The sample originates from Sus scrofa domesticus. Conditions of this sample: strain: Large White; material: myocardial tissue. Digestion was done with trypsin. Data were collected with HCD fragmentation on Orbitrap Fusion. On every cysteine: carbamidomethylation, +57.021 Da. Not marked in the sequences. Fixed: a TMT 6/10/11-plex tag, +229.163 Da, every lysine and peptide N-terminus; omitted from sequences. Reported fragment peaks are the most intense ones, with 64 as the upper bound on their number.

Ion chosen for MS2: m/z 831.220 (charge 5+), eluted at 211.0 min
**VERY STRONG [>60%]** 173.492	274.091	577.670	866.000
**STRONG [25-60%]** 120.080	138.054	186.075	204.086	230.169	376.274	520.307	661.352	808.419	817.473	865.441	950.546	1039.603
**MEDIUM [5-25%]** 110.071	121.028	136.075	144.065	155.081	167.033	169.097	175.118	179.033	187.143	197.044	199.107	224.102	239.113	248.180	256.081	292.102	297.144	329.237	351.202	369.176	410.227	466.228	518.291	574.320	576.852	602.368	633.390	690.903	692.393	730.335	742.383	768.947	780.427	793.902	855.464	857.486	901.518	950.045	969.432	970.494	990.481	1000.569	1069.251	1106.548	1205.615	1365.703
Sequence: no confident match
Precursor neutral mass: 4151.064 Da